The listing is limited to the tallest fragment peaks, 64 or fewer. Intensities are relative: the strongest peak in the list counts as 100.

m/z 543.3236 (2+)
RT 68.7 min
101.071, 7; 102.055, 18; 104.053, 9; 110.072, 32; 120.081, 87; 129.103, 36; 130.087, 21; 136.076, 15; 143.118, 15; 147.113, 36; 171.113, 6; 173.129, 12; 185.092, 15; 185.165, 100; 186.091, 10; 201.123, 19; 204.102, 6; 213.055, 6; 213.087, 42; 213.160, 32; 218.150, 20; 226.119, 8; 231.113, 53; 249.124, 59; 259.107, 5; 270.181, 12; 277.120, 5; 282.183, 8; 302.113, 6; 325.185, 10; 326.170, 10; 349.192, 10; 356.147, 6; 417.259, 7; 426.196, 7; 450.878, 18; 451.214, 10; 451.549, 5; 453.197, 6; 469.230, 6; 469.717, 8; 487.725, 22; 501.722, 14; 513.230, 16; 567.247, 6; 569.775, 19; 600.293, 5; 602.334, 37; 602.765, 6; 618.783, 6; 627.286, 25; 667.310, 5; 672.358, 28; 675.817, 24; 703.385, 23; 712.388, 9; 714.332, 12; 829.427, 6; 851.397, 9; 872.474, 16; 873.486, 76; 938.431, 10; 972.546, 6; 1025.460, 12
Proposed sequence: LVGITPQVMK
ID confidence: near certain
Next best: none
Molecular formula: C49H88N12O13S
Precursor mass error: +1.1 ppm
Backbone bonds with an ion: 5 of 9
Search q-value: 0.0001
From protein: Vacuolar protein sorting-associated protein 8 homolog (Vps8, Q0P5W1)
Location: 626-635
Precursor neutral mass: 1084.633 Da
Order taken from the database: L1-V2, P6-M9
Ion assignments: 101.071 is immonium Q, 104.053 is immonium M, 129.103 is y1-H2O, 130.087 is y1-NH3, 147.113 is y1, 185.165 is a2, 213.160 is b2, 270.181 is b3, 325.185 is PQV internal, 602.334 is y5, 703.385 is y6, 873.486 is y8

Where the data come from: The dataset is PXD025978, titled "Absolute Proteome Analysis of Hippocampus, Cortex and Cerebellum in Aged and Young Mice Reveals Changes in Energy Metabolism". Sample species: Mus musculus. Sample details: strain: C57BL/10J; extract: SDS lysate, MED FASP LysC and trypsin digest. Digested with trypsin. Measured on Q Exactive HF (HCD).